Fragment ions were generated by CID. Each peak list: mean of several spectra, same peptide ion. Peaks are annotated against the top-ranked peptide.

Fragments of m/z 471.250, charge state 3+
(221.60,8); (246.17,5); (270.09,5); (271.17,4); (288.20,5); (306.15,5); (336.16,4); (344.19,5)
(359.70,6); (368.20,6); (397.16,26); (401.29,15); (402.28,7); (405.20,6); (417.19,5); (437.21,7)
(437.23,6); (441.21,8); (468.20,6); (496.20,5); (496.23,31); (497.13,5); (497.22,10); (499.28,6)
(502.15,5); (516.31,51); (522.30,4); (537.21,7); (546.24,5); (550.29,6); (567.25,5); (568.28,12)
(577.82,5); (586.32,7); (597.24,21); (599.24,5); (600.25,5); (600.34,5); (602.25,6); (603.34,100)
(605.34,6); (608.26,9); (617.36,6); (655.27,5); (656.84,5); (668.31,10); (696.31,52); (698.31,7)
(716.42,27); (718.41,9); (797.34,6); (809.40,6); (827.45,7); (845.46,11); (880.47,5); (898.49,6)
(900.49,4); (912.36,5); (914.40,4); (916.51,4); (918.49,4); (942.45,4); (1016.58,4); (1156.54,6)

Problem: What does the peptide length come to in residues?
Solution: Peptide length = 12 residues.

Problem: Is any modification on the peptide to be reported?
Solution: Yes, specifically carbamidomethylation on C2.

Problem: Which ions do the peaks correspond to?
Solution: 288.20 -> y2+, 401.29 -> y3+, 516.31 -> y4+, 603.34 -> y5+, 716.42 -> y6+, 845.46 -> y7+, 916.51 -> y8+, 656.84 -> y11++, 397.16 -> b3+, 496.23 -> b4+, 567.25 -> b5+, 696.31 -> b6+, 809.40 -> b7+, 405.20 -> b7++, 271.17 -> y2-NH3+, 499.28 -> y4-NH3+, 586.32 -> y5-NH3+, 827.45 -> y7-H2O+, 898.49 -> y8-H2O+, 497.22 -> b9-H2O++, 668.31 -> a6+, 437.21 -> internal HVAE, 468.20 -> internal C(+57.02)HVA

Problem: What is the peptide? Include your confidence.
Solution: VC(+57.02)HVAELSDLLR
Conf.: 99%

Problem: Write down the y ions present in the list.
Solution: y2, y3, y4, y5, y6, y7, y8 and y11.

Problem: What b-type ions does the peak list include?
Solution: b3, b4, b5, b6 and b7.

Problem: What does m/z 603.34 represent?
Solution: m/z 603.34, ion y5+, the last 5 residues (SDLLR), charge 1+.

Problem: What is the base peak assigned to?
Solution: The peak at m/z 603.34 is assigned to y5+, which represents the last 5 residues (SDLLR), charge 1+.